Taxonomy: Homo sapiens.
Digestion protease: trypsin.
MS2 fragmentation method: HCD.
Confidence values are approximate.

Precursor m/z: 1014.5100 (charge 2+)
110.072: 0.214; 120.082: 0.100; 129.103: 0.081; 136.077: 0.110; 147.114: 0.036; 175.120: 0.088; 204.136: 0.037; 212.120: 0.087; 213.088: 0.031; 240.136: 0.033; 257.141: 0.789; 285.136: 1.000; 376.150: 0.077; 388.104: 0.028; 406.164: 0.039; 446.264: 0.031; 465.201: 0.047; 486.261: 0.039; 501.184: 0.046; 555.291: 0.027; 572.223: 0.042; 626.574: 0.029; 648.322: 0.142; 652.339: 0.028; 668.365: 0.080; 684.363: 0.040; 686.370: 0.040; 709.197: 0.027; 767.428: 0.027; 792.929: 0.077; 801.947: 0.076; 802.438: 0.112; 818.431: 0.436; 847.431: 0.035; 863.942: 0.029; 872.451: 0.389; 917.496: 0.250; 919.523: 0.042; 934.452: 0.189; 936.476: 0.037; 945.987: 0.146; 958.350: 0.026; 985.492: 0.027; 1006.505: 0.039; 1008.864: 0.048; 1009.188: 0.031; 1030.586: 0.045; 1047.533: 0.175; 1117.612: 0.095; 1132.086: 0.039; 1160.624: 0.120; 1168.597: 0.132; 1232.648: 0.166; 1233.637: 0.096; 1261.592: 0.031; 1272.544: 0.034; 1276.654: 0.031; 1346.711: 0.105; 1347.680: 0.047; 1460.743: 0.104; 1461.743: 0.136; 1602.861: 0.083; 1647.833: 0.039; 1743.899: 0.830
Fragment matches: y1 +R (175.120); y5 (684.363); y7 +SY (934.452); y8 +I (1047.533); y9 +L (1160.624); y10 +W (1346.711); y11 +N (1460.743); y14 +PSV (1743.899); y14²⁺ (872.451); y15²⁺ +F (945.987); b2 +HF (285.136); y14-NH3²⁺ (863.942); a2 (257.141); imm H (110.072); imm F (120.082); imm Y (136.077); y11 M+1 (1461.743)
Proposed peptides: {"HFPSVNWLISYSKYMR": "90%"}
Modified residues: none
Precursor mass error: -1.6 ppm
Bond coverage: 9 of 15
Protein match: V-type proton ATPase catalytic subunit A (ATP6V1A, P38606)
Residues: 444-459
Protein's organism: Homo sapiens
Observed mass: 2027.005 Da